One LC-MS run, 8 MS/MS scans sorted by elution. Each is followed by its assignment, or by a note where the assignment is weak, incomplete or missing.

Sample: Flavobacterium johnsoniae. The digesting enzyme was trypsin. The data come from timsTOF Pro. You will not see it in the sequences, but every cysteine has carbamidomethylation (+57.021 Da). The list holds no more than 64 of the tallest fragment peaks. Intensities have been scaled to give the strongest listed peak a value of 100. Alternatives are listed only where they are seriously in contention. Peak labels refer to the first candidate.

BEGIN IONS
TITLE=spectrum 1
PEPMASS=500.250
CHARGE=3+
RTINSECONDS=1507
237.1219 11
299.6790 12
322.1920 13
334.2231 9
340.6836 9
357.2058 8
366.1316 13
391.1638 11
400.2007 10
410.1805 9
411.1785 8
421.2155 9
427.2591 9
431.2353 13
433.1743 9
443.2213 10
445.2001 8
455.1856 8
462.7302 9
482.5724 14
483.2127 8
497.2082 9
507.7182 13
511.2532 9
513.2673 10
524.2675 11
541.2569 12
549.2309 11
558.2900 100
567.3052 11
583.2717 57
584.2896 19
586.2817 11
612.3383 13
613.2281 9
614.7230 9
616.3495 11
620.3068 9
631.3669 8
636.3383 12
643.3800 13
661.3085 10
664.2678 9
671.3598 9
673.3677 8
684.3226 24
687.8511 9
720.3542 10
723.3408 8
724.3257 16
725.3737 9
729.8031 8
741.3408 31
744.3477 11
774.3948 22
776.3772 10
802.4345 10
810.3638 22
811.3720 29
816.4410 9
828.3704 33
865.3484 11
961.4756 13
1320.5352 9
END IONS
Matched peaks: [(583.2717, "y5+"), (684.3226, "y6+"), (741.3408, "y7+"), (828.3704, "y8+"), (445.2001, "b4+"), (558.2900, "b5+"), (671.3598, "b6+"), (723.3408, "y7-H2O+"), (724.3257, "y7-NH3+"), (810.3638, "y8-H2O+"), (541.2569, "b5-NH3+"), (643.3800, "a6+"), (366.1316, "int. YSD")]
Rank 1: SNKDLISGTYSDAK
Certainty: probable
Other contenders: nothing close
Formula: C63H103N17O25
Protein's organism: Flavobacterium johnsoniae

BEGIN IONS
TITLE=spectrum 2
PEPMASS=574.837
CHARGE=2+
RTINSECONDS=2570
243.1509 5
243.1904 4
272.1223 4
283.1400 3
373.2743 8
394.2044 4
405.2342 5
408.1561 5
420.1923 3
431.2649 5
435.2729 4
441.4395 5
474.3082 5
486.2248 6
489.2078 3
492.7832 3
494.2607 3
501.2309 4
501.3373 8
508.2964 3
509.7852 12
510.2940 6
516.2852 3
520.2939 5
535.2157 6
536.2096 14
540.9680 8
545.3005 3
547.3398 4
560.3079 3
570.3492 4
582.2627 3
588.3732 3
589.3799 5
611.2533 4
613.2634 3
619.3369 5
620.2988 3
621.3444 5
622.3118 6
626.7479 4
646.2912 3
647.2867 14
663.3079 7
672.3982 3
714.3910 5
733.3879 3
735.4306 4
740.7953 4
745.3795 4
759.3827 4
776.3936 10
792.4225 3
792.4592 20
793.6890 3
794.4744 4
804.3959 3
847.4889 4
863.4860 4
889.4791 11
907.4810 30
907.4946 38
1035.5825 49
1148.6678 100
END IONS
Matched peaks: [(373.2743, "y3+"), (501.3373, "y4+"), (588.3732, "y5+"), (735.4306, "y6+"), (792.4592, "y7+"), (907.4946, "y8+"), (1035.5825, "y9+"), (776.3936, "b7+"), (889.4791, "b8+"), (509.7852, "y9-NH3++"), (492.7832, "b9-H2O++"), (1148.6678, "prec+")]
Rank 1: IKDGFSQIIK
Certainty: confident
Other contenders: nothing close
Formula: C53H89N13O15

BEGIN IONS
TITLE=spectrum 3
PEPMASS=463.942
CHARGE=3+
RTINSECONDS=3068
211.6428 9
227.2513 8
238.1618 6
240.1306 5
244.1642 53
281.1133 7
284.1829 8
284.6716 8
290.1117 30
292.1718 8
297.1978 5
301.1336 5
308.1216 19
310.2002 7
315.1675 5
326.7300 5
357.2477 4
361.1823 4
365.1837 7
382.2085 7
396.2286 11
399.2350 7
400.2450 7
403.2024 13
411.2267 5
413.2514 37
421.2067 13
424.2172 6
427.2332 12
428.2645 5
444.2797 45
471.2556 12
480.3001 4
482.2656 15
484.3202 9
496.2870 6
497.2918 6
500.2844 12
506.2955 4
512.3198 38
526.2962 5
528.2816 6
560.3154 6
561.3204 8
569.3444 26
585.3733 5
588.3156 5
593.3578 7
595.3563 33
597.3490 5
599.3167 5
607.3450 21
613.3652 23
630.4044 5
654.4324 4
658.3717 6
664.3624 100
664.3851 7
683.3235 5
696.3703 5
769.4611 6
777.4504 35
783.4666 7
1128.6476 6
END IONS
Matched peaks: [(244.1642, "y2+"), (357.2477, "y3+"), (496.2870, "y9++"), (399.2350, "b3+"), (512.3198, "b4+"), (769.4611, "b7+"), (382.2085, "b3-NH3+"), (1128.6476, "b10-H2O+"), (484.3202, "a4+")]
Rank 1: LREISLGYTIPK
Certainty: probable
Other contenders: nothing close
Formula: C64H108N16O18
Protein's organism: Flavobacterium johnsoniae

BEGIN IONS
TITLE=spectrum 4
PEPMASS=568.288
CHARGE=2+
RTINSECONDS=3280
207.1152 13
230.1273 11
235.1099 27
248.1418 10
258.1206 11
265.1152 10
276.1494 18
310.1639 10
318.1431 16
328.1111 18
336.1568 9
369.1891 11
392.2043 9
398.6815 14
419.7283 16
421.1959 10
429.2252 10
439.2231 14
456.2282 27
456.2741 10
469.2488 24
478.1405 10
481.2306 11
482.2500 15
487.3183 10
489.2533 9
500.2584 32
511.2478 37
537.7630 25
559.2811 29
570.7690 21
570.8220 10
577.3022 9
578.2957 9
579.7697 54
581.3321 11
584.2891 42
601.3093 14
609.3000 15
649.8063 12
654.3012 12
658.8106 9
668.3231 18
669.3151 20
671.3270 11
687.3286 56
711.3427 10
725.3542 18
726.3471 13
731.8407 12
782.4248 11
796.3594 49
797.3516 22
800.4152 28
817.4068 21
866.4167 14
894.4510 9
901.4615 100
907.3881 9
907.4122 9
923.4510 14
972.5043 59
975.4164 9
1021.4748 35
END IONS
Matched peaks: [(439.2231, "y3+"), (687.3286, "y5+"), (800.4152, "y6+"), (901.4615, "y7+"), (972.5043, "y8+"), (235.1099, "b2+"), (336.1568, "b3+"), (669.3151, "y5-H2O+"), (392.2043, "y6-NH3++"), (318.1431, "b3-H2O+"), (578.2957, "b5-H2O+"), (207.1152, "a2+"), (559.2811, "prec-H2O++")]
Rank 1: YATLFTYEK
Certainty: confident
Other contenders: nothing close
Formula: C55H78N10O16
Protein's organism: Flavobacterium johnsoniae

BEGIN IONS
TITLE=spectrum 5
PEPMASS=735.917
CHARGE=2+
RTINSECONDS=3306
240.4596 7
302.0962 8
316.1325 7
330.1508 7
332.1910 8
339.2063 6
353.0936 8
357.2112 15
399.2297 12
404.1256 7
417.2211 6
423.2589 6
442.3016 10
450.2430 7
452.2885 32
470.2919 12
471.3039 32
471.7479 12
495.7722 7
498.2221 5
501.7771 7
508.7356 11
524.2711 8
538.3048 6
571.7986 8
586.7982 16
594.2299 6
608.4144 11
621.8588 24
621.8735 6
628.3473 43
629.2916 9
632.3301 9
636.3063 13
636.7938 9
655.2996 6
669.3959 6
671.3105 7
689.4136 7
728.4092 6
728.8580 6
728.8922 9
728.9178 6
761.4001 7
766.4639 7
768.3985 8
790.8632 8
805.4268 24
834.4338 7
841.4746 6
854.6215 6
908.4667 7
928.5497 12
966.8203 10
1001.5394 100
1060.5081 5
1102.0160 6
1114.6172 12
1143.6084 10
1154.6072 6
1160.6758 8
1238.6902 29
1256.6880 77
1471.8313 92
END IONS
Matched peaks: [(805.4268, "y7+"), (1001.5394, "y9+"), (1114.6172, "y10+"), (621.8588, "y11++"), (357.2112, "b3+"), (470.2919, "b4+"), (339.2063, "b3-H2O+"), (452.2885, "b4-H2O+"), (442.3016, "a4+")]
Rank 1: VEKLPVAVWNTSK
Certainty: probable
Other contenders: nothing close
Formula: C68H111N17O19
Protein's organism: Flavobacterium johnsoniae

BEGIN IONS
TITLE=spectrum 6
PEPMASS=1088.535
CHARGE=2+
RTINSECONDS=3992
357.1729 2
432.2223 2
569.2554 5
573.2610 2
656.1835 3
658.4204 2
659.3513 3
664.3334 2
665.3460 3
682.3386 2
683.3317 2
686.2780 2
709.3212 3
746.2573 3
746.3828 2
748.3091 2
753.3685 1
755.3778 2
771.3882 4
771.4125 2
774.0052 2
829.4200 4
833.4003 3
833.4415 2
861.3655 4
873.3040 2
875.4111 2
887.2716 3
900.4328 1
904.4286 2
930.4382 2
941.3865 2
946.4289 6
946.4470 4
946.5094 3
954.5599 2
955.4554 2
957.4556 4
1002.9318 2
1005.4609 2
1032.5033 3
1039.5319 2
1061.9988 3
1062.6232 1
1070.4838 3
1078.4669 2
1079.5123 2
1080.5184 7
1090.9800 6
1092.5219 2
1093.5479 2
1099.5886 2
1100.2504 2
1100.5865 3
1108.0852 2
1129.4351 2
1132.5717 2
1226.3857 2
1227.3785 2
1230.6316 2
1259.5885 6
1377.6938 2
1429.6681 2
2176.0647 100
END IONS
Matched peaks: [(659.3513, "y5+"), (746.3828, "y6+"), (833.4003, "y7+"), (946.5094, "y8+"), (1230.6316, "y11+"), (1377.6938, "y12+"), (946.4289, "b9+"), (930.4382, "y17-H2O++"), (1079.5123, "prec-H2O++"), (2176.0647, "prec+")]
Rank 1: LGQEADGQFVANISSQINER
Certainty: possible
Other contenders: IGQEADGQFVANISSQINER (possible)
I/L variants: identical fragment masses.

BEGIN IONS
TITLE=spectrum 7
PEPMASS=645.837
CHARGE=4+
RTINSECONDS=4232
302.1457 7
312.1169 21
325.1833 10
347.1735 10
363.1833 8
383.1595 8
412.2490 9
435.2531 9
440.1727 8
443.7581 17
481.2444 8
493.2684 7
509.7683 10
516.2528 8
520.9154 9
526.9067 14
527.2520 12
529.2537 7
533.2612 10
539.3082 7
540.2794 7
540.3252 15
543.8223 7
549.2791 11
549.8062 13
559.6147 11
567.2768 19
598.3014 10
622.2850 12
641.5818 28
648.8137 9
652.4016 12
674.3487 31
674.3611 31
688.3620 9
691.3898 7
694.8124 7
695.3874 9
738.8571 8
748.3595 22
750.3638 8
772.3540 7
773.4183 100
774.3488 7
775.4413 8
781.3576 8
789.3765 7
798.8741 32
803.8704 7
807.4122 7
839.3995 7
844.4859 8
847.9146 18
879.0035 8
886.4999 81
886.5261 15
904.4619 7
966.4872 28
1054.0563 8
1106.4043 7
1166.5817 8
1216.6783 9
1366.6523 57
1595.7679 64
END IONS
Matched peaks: [(363.1833, "y3+"), (567.2768, "y5+"), (966.4872, "y9+"), (1166.5817, "y11+"), (1366.6523, "y13+"), (1595.7679, "y15+"), (847.9146, "y16++"), (904.4619, "y17++"), (674.3487, "b6+"), (773.4183, "b7+"), (886.4999, "b8+"), (443.7581, "b8++"), (543.8223, "b10++"), (738.8571, "y14-H2O++"), (789.3765, "y15-H2O++"), (839.3995, "y16-NH3++"), (641.5818, "prec-NH3++++")]
Rank 1: SFDKPVVIVTQAEAEAAEKGFSEK
Certainty: probable
Other contenders: nothing close
Formula: C115H182N28O39

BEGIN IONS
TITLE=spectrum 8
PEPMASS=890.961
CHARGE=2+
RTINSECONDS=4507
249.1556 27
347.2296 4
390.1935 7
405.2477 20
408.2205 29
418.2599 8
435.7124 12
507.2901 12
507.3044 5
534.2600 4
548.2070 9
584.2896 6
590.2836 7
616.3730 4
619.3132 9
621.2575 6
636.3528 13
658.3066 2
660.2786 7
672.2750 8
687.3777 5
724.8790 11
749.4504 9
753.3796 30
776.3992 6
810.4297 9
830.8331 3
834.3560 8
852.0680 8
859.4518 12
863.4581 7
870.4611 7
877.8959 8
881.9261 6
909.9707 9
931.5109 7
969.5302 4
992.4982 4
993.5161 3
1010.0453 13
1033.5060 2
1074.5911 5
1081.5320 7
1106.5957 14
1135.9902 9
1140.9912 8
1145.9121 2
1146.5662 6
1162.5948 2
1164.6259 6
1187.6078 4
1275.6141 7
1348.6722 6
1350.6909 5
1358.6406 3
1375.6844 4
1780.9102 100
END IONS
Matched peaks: [(408.2205, "y3+"), (507.2901, "y4+"), (863.4581, "y7+"), (992.4982, "y8+"), (1162.5948, "y10+"), (1348.6722, "y12+"), (619.3132, "b6+"), (1146.5662, "b11+"), (658.3066, "b7-H2O+"), (249.1556, "a2+"), (1780.9102, "prec+")]
Rank 1: YIGVGEGIEDLQVFNK
Certainty: probable
Other contenders: nothing close
Formula: C81H125N19O26
Protein's organism: Flavobacterium johnsoniae